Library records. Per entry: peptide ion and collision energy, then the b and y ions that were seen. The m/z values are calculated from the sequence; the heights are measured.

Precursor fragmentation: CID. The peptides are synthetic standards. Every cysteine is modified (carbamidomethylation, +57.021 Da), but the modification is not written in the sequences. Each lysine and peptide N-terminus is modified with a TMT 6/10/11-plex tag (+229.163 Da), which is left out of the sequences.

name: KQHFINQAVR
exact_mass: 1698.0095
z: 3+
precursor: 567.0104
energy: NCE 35
peakList:
  175.119: 235  # y1
  274.187: 20  # y2
  294.218: 137  # b1^2+
  345.224: 78  # y3
  358.247: 373  # b2^2+
  424.243: 20  # y7^2+
  426.776: 1000  # b3^2+
  473.283: 98  # y4
  492.772: 216  # y8^2+
  500.311: 824  # b4^2+
  556.802: 118  # y9^2+
  556.853: 510  # b5^2+
  587.428: 471  # b1
  613.874: 373  # b6^2+
  677.903: 510  # b7^2+
  700.410: 726  # y6
  713.422: 863  # b8^2+
  715.487: 137  # b2
  762.956: 882  # b9^2+
  847.478: 471  # y7
  852.546: 59  # b3
  984.537: 157  # y8
  1112.698: 98  # b5

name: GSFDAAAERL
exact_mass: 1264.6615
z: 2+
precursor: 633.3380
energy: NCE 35
peakList:
  287.192: 145  # b1
  288.203: 374  # y2
  315.682: 24  # y6^2+
  373.196: 36  # y7^2+
  374.224: 181  # b2
  417.246: 48  # y3
  446.730: 48  # y8^2+
  488.283: 84  # y4
  490.246: 108  # y9^2+
  521.292: 313  # b3
  559.320: 241  # y5
  567.791: 1000  # b9^2+
  636.319: 301  # b4
  707.356: 361  # b5
  745.384: 96  # y7
  778.393: 566  # b6
  849.430: 434  # b7
  892.452: 96  # y8
  978.473: 566  # b8
  979.484: 301  # y9

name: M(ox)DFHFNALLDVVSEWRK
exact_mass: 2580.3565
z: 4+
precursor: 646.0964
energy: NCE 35
peakList:
  359.732: 129  # y3^2+
  376.276: 65  # y1
  377.206: 16  # b1
  388.684: 129  # b4^2+
  416.570: 16  # y8^3+
  462.218: 97  # b5^2+
  467.769: 32  # y5^2+
  492.233: 436  # b2
  515.638: 16  # y11^3+
  517.303: 65  # y6^2+
  519.239: 210  # b6^2+
  532.377: 48  # y2
  554.758: 387  # b7^2+
  566.837: 339  # y7^2+
  602.675: 65  # y13^3+
  611.300: 161  # b8^2+
  624.351: 371  # y8^2+
  648.362: 16  # y14^3+
  667.842: 32  # b9^2+
  680.893: 613  # y9^2+
  697.384: 1000  # y15^3+
  718.456: 32  # y3
  725.355: 129  # b10^2+
  737.435: 484  # y10^2+
  772.954: 387  # y11^2+
  774.890: 65  # b11^2+
  776.360: 113  # b4
  824.424: 32  # b12^2+
  829.975: 661  # y12^2+
  903.509: 581  # y13^2+
  923.428: 32  # b5

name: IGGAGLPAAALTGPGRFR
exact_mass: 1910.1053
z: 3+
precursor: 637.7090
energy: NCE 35
peakList:
  239.648: 120  # y3^2+
  316.685: 30  # y5^2+
  322.187: 50  # y2
  343.254: 100  # b1
  345.196: 60  # y6^2+
  395.720: 70  # y7^2+
  400.276: 30  # b2
  452.262: 40  # y8^2+
  457.297: 30  # b3
  478.288: 20  # y3
  487.780: 50  # y9^2+
  523.299: 40  # y10^2+
  528.334: 50  # b4
  535.310: 20  # y4
  558.817: 10  # y11^2+
  585.356: 280  # b5
  607.344: 210  # y12^2+
  663.886: 30  # y13^2+
  689.384: 140  # y6
  692.396: 80  # y14^2+
  698.440: 890  # b6
  727.915: 60  # y15^2+
  756.426: 140  # y16^2+
  784.936: 1000  # y17^2+
  790.432: 190  # y7
  795.493: 230  # b7
  866.530: 90  # b8
  869.004: 200  # b17^2+
  903.516: 50  # y8
  937.567: 70  # b9
  974.553: 40  # y9
  1008.604: 150  # b10
  1045.590: 20  # y10
  1121.688: 30  # b11
  1213.680: 30  # y12
  1222.736: 10  # b12
  1279.757: 10  # b13

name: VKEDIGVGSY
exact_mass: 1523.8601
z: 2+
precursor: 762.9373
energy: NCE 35
peakList:
  329.239: 52  # b1
  482.225: 17  # y5
  522.329: 241  # b5^2+
  550.839: 1000  # b6^2+
  595.309: 121  # y6
  598.822: 34  # y9^2+
  600.374: 741  # b7^2+
  628.884: 724  # b8^2+
  672.400: 879  # b9^2+
  686.497: 52  # b2
  815.539: 69  # b3
  930.566: 379  # b4
  1043.650: 138  # b5
  1100.672: 138  # b6
  1196.636: 86  # y9
  1199.740: 69  # b7

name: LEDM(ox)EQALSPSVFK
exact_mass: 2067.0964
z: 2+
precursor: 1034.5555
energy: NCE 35
peakList:
  376.276: 200  # y1
  472.297: 100  # b2
  523.344: 300  # y2
  587.324: 800  # b3
  806.497: 1000  # y5
  863.402: 200  # b5
  893.529: 800  # y6
  991.460: 200  # b6
  1006.613: 300  # y7
  1062.497: 200  # b7
  1077.651: 200  # y8
  1175.582: 500  # b8
  1205.709: 200  # y9
  1262.614: 400  # b9
  1481.787: 300  # y11
  1692.835: 100  # b13

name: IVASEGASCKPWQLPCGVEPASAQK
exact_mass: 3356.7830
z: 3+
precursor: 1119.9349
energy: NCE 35
peakList:
  343.254: 40  # b1
  376.276: 80  # y1
  442.323: 80  # b2
  513.360: 40  # b3
  529.806: 20  # y8^2+
  575.371: 40  # y3
  600.392: 60  # b4
  662.403: 60  # y4
  686.858: 120  # y11^2+
  729.434: 120  # b5
  731.410: 180  # b10^2+
  733.441: 20  # y5
  743.400: 100  # y12^2+
  779.937: 40  # b11^2+
  786.456: 60  # b6
  807.430: 20  # y13^2+
  830.493: 420  # y6
  857.493: 60  # b7
  872.976: 120  # b12^2+
  937.006: 880  # b13^2+
  944.525: 100  # b8
  948.996: 60  # y15^2+
  959.536: 180  # y7
  993.548: 1000  # b14^2+
  1042.074: 120  # b15^2+
  1104.556: 180  # b9
  1122.089: 20  # b16^2+
  1127.625: 40  # y16^2+
  1150.600: 60  # b17^2+
  1200.134: 220  # b18^2+
  1251.156: 80  # y18^2+
  1264.656: 240  # b19^2+
  1275.656: 60  # y10
  1286.674: 40  # y19^2+
  1313.182: 60  # b20^2+
  1315.185: 160  # y20^2+
  1372.709: 920  # y11
  1379.706: 40  # y21^2+
  1392.217: 20  # b22^2+
  1423.223: 140  # y22^2+
  1427.735: 80  # b23^2+
  1458.741: 200  # y23^2+
  1461.814: 160  # b10
  1485.793: 140  # y12
  1491.765: 80  # b24^2+
  1508.275: 280  # y24^2+
  1613.852: 20  # y13
  1744.946: 20  # b12
  1873.004: 40  # b13
  1896.984: 80  # y15
  1986.088: 120  # b14

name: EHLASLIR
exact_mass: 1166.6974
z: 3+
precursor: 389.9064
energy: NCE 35
peakList:
  175.119: 30  # y1
  248.639: 210  # b2^2+
  288.203: 60  # y2
  305.182: 590  # b3^2+
  336.724: 60  # y6^2+
  340.700: 430  # b4^2+
  359.213: 50  # b1
  401.287: 80  # y3
  440.758: 20  # b6^2+
  488.319: 810  # y4
  496.272: 1000  # b2
  497.300: 50  # b7^2+
  559.356: 800  # y5
  609.356: 40  # b3
  672.440: 70  # y6

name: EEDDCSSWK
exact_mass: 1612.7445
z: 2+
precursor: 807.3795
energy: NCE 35
peakList:
  359.213: 130  # b1
  376.276: 240  # y1
  488.255: 170  # b2
  506.242: 50  # y6^2+
  562.355: 200  # y2
  563.755: 40  # y7^2+
  603.282: 840  # b3
  649.387: 180  # y3
  718.309: 1000  # b4
  736.419: 170  # y4
  878.340: 140  # b5
  896.450: 940  # y5
  965.372: 100  # b6
  1011.477: 780  # y6
  1052.404: 120  # b7
  1126.504: 200  # y7
  1238.483: 120  # b8
  1255.546: 150  # y8

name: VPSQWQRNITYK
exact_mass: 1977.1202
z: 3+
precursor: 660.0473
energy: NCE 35
peakList:
  329.239: 130  # b1
  376.276: 50  # y1
  539.339: 50  # y2
  556.314: 40  # b7^2+
  576.340: 10  # y7^2+
  613.336: 30  # b8^2+
  640.387: 100  # y3
  641.382: 80  # b4
  669.380: 10  # y8^2+
  720.401: 20  # b10^2+
  733.409: 10  # y9^2+
  753.471: 30  # y4
  776.925: 20  # y10^2+
  801.933: 20  # b11^2+
  825.452: 1000  # y11^2+
  827.461: 40  # b5
  867.514: 50  # y5
  955.520: 20  # b6

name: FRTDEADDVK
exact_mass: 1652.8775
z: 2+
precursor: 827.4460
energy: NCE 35
peakList:
  376.276: 170  # y1
  377.239: 10  # b1
  475.344: 880  # y2
  532.764: 20  # b7^2+
  533.340: 30  # b2
  590.371: 610  # y3
  639.812: 30  # b9^2+
  705.398: 50  # y4
  749.414: 650  # b4
  776.435: 130  # y5
  878.457: 110  # b5
  905.478: 350  # y6
  949.494: 40  # b6
  1020.505: 40  # y7
  1064.521: 710  # b7
  1121.552: 70  # y8
  1179.548: 1000  # b8
  1277.653: 10  # y9
  1278.616: 80  # b9

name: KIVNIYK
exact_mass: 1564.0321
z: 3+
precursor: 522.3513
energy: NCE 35
peakList:
  188.642: 20  # y1^2+
  294.218: 230  # b1^2+
  350.760: 540  # b2^2+
  376.276: 240  # y1
  383.737: 20  # y4^2+
  400.294: 560  # b3^2+
  433.271: 20  # y5^2+
  457.315: 1000  # b4^2+
  489.813: 20  # y6^2+
  513.857: 270  # b5^2+
  539.339: 510  # y2
  587.428: 60  # b1
  595.389: 180  # b6^2+
  652.423: 170  # y3
  700.512: 30  # b2
  766.466: 450  # y4
  799.581: 40  # b3
  865.534: 130  # y5
  913.624: 40  # b4
  978.619: 50  # y6
  1026.708: 30  # b5
  1189.771: 20  # b6